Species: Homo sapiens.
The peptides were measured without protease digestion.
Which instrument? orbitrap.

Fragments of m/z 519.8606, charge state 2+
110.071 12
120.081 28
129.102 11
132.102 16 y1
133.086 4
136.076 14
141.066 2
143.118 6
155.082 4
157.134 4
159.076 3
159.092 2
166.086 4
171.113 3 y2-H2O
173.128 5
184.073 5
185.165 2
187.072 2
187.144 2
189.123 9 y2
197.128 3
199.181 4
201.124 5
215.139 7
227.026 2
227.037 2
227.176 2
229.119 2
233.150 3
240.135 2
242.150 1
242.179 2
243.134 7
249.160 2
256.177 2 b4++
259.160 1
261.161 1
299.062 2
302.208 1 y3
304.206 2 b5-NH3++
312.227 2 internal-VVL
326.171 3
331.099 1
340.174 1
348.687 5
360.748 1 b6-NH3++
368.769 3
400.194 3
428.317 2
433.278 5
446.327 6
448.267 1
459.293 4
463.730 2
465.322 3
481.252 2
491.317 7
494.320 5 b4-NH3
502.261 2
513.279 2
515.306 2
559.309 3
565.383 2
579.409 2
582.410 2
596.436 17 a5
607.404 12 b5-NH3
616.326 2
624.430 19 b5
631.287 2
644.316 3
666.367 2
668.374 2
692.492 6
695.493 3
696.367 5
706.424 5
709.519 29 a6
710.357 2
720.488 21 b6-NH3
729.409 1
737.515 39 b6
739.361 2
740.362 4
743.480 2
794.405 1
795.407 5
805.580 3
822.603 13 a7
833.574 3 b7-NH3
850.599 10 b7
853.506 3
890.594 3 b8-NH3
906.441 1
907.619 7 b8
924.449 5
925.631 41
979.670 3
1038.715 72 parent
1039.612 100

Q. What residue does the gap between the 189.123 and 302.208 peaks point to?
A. The step is 113.085; leucine or isoleucine (L/I) has residue mass 113.084 and matches it.

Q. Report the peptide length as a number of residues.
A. Residues: 9.

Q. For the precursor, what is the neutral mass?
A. The calculation (m/z − 1.00728) × 2 returns 1037.707 Da.

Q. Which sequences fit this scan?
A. RRVVLLLGL (99%)